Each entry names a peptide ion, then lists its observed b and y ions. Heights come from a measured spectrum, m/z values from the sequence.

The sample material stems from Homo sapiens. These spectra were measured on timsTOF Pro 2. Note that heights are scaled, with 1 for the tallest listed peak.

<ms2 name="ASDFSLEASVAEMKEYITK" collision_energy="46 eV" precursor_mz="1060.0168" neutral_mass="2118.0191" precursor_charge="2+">
<Mz>248.160 508.204 524.308 621.288 750.330 781.445 821.368 908.400 912.486 1078.505 1112.566 1207.548 1211.634 1298.666 1338.588 1498.746</Mz>
<abundance>1.000 0.197 0.735 0.521 0.607 0.744 0.667 0.385 0.863 0.453 0.957 0.863 0.188 0.393 0.188 0.513</abundance>
<ion>"y2" "b5" "y4" "b6" "b7" "y6" "b8" "b9" "y7" "b11" "y9" "b12" "y10" "y11" "b13" "y13"</ion>
</ms2>

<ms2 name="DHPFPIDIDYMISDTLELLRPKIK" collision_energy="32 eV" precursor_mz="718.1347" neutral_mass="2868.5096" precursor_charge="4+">
<Mz>497.214 525.748 594.267 605.898 607.280 641.446 663.411 706.927 707.351 754.530 763.469 822.378 828.990 910.521 935.462 968.035 1050.489 1213.552 1344.593</Mz>
<abundance>0.267 0.420 0.554 0.518 0.436 0.364 0.487 0.580 0.297 0.405 1.000 0.441 0.441 0.697 0.231 0.374 0.815 0.179 0.256</abundance>
<ion>"b4" "b9++" "b5" "y10++" "b10++" "y5" "y11++" "y12++" "b6" "y6" "y13++" "b7" "y14++" "y15++" "b8" "y16++" "b9" "b10" "b11"</ion>
</ms2>

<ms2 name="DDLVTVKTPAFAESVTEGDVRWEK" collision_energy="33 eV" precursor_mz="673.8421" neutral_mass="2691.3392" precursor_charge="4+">
<Mz>231.061 276.155 344.145 359.206 436.740 443.214 445.230 462.235 544.261 560.275 609.809 618.336 653.325 717.404 717.847 753.365 826.899 832.431 862.418 872.472 889.453 902.454 910.944 961.468 988.478 1018.495 1025.516 1040.562 1119.543 1218.611 1305.643</Mz>
<abundance>0.479 0.237 0.505 0.489 0.774 0.247 0.828 0.355 0.812 0.720 0.731 0.403 0.371 0.129 0.693 0.785 1.000 0.457 0.624 0.204 0.677 0.511 0.430 0.581 0.602 0.161 0.349 0.538 0.387 0.489 0.333</abundance>
<ion>"b2" "y2" "b3" "y5++" "b8++" "b4" "y7++" "y3" "b5" "y9++" "y10++" "y4" "y11++" "y5" "y12++" "y13++" "y14++" "y6" "y15++" "b8" "y7" "b17++" "y16++" "y17++" "b19++" "y8" "y18++" "b10" "y9" "y10" "y11"</ion>
</ms2>

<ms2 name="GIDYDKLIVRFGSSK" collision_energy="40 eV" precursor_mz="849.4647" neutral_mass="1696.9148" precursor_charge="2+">
<Mz>286.140 321.177 449.203 525.267 564.230 681.368 692.325 780.436 805.409 893.520 918.493 1006.604 1017.562 1134.699 1249.726 1320.731 1377.753 1464.785</Mz>
<abundance>0.250 0.802 1.000 0.422 0.517 0.293 0.957 0.500 0.612 0.836 0.362 0.655 0.405 0.190 0.552 0.396 0.345 0.509</abundance>
<ion>"b3" "y3" "b4" "y5" "b5" "y6" "b6" "y7" "b7" "y8" "b8" "y9" "b9" "y10" "y11" "b11" "b12" "b13"</ion>
</ms2>

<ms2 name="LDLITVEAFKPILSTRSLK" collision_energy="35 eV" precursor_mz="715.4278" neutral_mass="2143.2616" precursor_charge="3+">
<Mz>229.118 342.202 455.286 459.293 507.819 556.334 571.866 604.378 614.353 645.401 655.403 680.919 691.410 727.437 745.440 794.975 804.494 845.499 855.482 899.527 902.041 917.578 958.583 999.585 1002.551 1014.631 1016.096 1142.726 1289.794 1360.831 1489.874</Mz>
<abundance>0.213 0.632 0.200 0.205 0.357 0.510 0.225 0.245 0.327 0.305 0.265 0.333 0.490 0.213 0.757 0.495 0.323 1.000 0.185 0.182 0.570 0.100 0.635 0.285 0.157 0.703 0.415 0.167 0.112 0.085 0.122</abundance>
<ion>"b2" "b3" "b4" "y8++" "y9++" "b5" "y10++" "y5" "b11++" "y11++" "b6" "y12++" "y6" "b13++" "y13++" "y14++" "y7" "y15++" "b8" "b16++" "y16++" "y8" "y17++" "b18++" "b9" "y9" "y18++" "y10" "y11" "y12" "y13"</ion>
</ms2>

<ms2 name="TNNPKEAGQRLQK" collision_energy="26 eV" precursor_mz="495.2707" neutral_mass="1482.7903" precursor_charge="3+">
<Mz>330.141 388.255 465.262 529.309 577.836 634.857 669.350 672.415 684.331 691.879 729.437 800.474 929.516 1057.611 1154.664</Mz>
<abundance>0.588 0.608 0.889 0.072 1.000 0.542 0.451 0.693 0.771 0.536 0.778 0.569 0.686 0.542 0.497</abundance>
<ion>"b3" "y3" "y8++" "y9++" "y10++" "y11++" "b12++" "y5" "b6" "y12++" "y6" "y7" "y8" "y9" "y10"</ion>
</ms2>

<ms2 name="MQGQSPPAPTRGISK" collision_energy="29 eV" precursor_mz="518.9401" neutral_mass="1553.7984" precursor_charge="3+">
<Mz>234.145 317.128 379.730 445.186 463.775 512.301 532.218 555.817 560.352 619.846 629.271 648.357 661.399 712.386 758.452 797.361 829.489 926.542 1023.595 1110.627</Mz>
<abundance>0.180 0.305 0.465 0.375 0.675 1.000 0.300 0.705 0.305 0.055 0.320 0.790 0.505 0.520 0.675 0.315 0.535 0.580 0.195 0.350</abundance>
<ion>"y2" "b3" "y7++" "b4" "y9++" "y10++" "b5" "y11++" "y5" "y12++" "b6" "y13++" "y6" "y14++" "y7" "b8" "y8" "y9" "y10" "y11"</ion>
</ms2>

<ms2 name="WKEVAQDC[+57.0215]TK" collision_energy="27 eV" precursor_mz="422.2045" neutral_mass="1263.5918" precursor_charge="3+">
<Mz>248.160 408.191 444.224 523.218 539.763 543.293 614.330 651.277 722.314 821.382 950.425</Mz>
<abundance>0.433 0.675 0.866 0.959 0.706 0.366 0.423 1.000 0.412 0.361 0.686</abundance>
<ion>"y2" "y3" "b3" "y4" "y9++" "b4" "b5" "y5" "y6" "y7" "y8"</ion>
</ms2>

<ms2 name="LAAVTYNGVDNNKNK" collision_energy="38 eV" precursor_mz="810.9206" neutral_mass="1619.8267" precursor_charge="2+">
<Mz>256.166 261.156 355.234 456.282 503.294 617.337 619.345 732.363 733.388 790.409 831.432 888.453 889.478 1002.496 1004.505 1165.560 1232.591 1266.607 1365.676</Mz>
<abundance>0.773 0.448 0.419 0.203 0.523 0.558 0.477 0.483 0.587 0.273 0.477 0.674 0.262 1.000 0.878 0.343 0.157 0.279 0.250</abundance>
<ion>"b3" "y2" "b4" "b5" "y4" "y5" "b6" "y6" "b7" "b8" "y7" "y8" "b9" "y9" "b10" "y10" "b12" "y11" "y12"</ion>
</ms2>

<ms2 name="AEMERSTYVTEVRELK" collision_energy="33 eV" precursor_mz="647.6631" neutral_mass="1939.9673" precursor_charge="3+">
<Mz>403.179 437.753 534.245 568.819 617.271 644.409 649.290 704.303 773.452 805.351 805.431 841.396 870.951 874.499 897.938 935.472 968.414 973.568 1067.483 1136.631 1168.530</Mz>
<abundance>0.689 0.791 0.838 0.979 0.419 0.554 0.716 0.203 0.135 0.500 0.898 0.331 0.412 0.703 1.000 0.757 0.527 0.527 0.574 0.432 0.176</abundance>
<ion>"b7++" "y7++" "b9++" "y9++" "b5" "y5" "b11++" "b6" "y6" "b7" "y13++" "b14++" "y14++" "y7" "b15++" "y15++" "b8" "y8" "b9" "y9" "b10"</ion>
</ms2>

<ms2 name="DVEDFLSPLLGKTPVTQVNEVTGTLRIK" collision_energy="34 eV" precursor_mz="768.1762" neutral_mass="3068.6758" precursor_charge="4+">
<Mz>459.172 606.241 687.451 708.374 719.325 788.499 806.357 827.978 878.502 887.567 920.988 971.060 1130.653 1132.670 1176.187 1232.729 1654.949</Mz>
<abundance>0.500 0.466 0.534 0.500 0.791 0.676 0.622 0.764 0.588 0.439 0.385 0.791 0.439 0.514 1.000 0.473 0.263</abundance>
<ion>"b4" "b5" "y6" "b13++" "b6" "y7" "b7" "y15++" "y16++" "y8" "b17++" "y18++" "y10" "y21++" "y22++" "y23++" "y15"</ion>
</ms2>